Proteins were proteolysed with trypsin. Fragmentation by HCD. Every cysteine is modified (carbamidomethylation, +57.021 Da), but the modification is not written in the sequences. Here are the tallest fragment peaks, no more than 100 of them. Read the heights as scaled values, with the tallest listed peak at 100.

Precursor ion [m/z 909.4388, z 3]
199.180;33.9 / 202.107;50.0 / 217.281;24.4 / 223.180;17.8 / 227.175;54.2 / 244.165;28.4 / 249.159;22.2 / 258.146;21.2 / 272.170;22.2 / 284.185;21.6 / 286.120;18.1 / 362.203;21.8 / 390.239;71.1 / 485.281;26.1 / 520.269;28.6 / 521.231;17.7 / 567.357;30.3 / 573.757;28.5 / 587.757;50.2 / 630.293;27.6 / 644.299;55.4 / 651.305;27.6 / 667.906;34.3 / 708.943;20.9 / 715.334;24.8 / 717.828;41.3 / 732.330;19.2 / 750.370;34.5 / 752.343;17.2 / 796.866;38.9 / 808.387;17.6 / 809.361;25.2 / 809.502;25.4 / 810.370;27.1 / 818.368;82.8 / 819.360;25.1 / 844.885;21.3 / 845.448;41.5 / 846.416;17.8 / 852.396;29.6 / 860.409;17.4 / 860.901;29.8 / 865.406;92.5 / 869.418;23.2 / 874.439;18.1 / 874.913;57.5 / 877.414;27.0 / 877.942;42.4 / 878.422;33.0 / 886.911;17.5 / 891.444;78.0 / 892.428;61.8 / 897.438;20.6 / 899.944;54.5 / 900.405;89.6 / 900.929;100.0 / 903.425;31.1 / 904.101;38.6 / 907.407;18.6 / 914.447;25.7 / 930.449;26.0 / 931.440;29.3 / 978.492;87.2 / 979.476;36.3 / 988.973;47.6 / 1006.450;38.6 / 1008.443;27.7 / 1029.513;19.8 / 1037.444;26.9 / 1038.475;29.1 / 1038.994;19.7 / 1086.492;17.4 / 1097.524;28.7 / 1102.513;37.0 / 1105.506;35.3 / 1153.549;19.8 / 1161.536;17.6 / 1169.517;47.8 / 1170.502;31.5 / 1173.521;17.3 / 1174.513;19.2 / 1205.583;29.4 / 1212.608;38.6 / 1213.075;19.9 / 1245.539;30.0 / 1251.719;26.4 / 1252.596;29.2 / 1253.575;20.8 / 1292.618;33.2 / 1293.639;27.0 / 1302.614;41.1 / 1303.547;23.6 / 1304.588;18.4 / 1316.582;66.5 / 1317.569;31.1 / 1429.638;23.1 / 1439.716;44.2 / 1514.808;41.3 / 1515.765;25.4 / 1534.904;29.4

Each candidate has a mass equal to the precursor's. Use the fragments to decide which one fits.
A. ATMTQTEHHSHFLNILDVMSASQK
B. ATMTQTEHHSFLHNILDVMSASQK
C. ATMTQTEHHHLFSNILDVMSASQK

Final answer: C, ATMTQTEHHHLFSNILDVMSASQK. b and y ions matched in the spectrum: 14 for A, 14 for B and 19 for C.

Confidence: 0.99
Peak identities:
362.203	y3
520.269	y5
651.305	y6
750.370	y7
865.406	y8
978.492	y9
1439.716	y13
845.448	y15²⁺
1097.524	y19²⁺
900.405	b8
1037.444	b9
1174.513	b10
587.757	b10²⁺
644.299	b11²⁺
717.828	b12²⁺
818.368	b14²⁺
874.913	b15²⁺
931.440	b16²⁺
988.973	b17²⁺
258.146	y2-NH3
286.120	b3-H2O
752.343	b13-H2O²⁺
809.361	b14-H2O²⁺
1029.513	b18-H2O²⁺
903.425	parent-H2O³⁺
Probably co-isolated: ILYLFYEDM(ox)KENPK, 2+, precursor 909.95. Ions: b2 227.175, y2 244.165, b3 390.239, y8 1006.450, y9 1169.517, y10 1316.582